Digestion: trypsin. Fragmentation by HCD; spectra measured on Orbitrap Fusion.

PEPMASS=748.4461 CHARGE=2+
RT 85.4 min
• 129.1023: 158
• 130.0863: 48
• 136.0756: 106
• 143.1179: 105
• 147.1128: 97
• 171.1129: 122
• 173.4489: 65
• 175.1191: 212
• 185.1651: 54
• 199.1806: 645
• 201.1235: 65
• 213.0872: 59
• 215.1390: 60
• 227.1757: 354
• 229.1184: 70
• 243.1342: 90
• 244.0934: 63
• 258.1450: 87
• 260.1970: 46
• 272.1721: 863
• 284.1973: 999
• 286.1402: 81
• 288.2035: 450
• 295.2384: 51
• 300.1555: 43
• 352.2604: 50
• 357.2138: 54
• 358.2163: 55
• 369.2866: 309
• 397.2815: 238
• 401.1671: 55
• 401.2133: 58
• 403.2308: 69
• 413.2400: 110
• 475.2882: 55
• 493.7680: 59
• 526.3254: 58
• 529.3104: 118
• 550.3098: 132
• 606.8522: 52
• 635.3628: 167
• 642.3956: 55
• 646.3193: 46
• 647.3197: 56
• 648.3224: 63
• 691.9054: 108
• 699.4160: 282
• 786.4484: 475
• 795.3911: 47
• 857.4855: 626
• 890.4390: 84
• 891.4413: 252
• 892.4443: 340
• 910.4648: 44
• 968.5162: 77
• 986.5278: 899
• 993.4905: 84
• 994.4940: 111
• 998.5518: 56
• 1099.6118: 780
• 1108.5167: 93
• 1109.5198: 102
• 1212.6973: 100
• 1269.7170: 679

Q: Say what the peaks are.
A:
175.1191 y1 +R
272.1721 y2 +P
401.2133 y3 +E
529.3104 y4 +K
642.3956 y5 +I
699.4160 y6 +G
786.4484 y7 +S
857.4855 y8 +A
986.5278 y9 +E
493.7680 y9²⁺
1099.6118 y10 +L
550.3098 y10²⁺
1212.6973 y11 +L
606.8522 y11²⁺
1269.7170 y12 +G
635.3628 y12²⁺
691.9054 y13²⁺ +I
227.1757 b2 +II
284.1973 b3 +G
397.2815 b4 +L
968.5162 y9-H2O
199.1806 a2
369.2866 a4
143.1179 internal IG-CO
171.1129 internal IG
215.1390 internal LE-CO
243.1342 internal LE
258.1450 internal KE
413.2400 internal GLLE

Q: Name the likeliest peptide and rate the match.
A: IIGLLEASGIKEPR (0.99)

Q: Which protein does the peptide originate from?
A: Septum site-determining protein MinD (minD, D5RC51), residues 156 to 169.

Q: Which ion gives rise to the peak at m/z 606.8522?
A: The signal at m/z 606.8522 corresponds to y11²⁺, namely the last 11 residues (LLEASGIKEPR), charge 2+.